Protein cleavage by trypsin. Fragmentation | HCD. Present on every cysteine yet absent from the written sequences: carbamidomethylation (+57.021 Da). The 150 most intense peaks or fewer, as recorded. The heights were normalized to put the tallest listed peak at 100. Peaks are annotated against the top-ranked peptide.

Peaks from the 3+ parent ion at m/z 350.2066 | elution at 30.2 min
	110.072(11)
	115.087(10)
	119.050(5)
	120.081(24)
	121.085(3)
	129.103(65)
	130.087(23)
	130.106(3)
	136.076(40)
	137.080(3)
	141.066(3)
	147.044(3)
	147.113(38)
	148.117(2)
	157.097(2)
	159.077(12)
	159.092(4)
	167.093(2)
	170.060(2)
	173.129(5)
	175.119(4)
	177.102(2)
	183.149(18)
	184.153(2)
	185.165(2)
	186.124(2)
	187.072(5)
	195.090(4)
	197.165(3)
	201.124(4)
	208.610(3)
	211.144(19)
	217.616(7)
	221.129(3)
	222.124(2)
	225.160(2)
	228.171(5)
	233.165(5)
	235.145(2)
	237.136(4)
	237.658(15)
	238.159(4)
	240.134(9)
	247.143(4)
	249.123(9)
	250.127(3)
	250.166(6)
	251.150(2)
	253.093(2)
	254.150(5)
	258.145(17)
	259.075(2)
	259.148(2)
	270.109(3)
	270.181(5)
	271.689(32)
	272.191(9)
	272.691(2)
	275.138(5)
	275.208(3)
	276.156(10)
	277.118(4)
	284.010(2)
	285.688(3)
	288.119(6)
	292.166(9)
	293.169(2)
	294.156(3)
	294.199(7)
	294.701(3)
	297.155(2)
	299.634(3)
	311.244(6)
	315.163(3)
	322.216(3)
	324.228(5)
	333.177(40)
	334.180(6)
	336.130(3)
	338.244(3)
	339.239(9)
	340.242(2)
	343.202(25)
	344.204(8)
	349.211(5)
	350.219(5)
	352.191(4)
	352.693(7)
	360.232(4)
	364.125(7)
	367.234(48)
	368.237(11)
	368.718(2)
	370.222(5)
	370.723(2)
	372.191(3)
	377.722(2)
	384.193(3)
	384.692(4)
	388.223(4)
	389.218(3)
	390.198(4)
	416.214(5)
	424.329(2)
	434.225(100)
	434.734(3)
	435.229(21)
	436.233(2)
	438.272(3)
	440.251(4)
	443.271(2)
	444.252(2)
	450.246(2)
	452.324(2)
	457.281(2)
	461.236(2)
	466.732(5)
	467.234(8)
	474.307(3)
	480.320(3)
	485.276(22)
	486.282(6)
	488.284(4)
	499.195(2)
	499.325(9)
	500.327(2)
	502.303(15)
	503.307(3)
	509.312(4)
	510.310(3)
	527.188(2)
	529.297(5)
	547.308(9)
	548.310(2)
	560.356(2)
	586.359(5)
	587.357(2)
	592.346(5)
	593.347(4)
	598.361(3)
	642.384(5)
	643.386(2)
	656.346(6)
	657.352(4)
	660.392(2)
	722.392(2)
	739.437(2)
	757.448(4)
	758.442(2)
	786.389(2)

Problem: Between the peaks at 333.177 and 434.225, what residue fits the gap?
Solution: Taking the difference yields 101.048, in agreement with threonine (T), residue mass 101.048.

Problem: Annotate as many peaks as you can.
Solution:
ion	m/z
y1 +K	147.113
y2 +E	276.156
y3 +G	333.177
y3 2+	167.093
y4 +T	434.225
y4 2+	217.616
y5 +I	547.308
y6 +L	660.392
y7 +P	757.448
y8 2+ +K	443.271
b2 +YK	292.166
b3 +P	389.218
b4 +L	502.303
y1-H2O	129.103
y1-NH3	130.087
y2-H2O	258.145
y3-H2O	315.163
y4-H2O	416.214
y4-H2O 2+	208.610
y5-H2O	529.297
y6-H2O	642.384
y7-H2O	739.437
y7-H2O 2+	370.222
b2-NH3	275.138
b3-NH3	372.191
b4-NH3	485.276
b5-NH3	598.361
a4	474.307
int(TG-H2O)	141.066
int(TG)	159.077
int(PL-CO)	183.149
int(GE)	187.072
int(PL)	211.144
int(TGE-H2O)	270.109
int(TGE)	288.119
int(PLI)	324.228
int(KPL)	339.239
int(KPLI)	452.324
immonium Y	136.076
y1-H2O M+1	130.106
immonium Y M+1	137.080
y1 M+1	148.117
int(PL-CO) M+1	184.153
y2-H2O M+1	259.148
b2 M+1	293.169
y3 M+1	334.180
int(KPL) M+1	340.242
y7-H2O 2+ M+1	370.723
y4 M+1	435.229
y4 M+2	436.233
b4-NH3 M+1	486.282
b4 M+1	503.307
y5 M+1	548.310
y6-H2O M+1	643.386

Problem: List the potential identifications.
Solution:
1) YKPLITGEK	near certain, 99%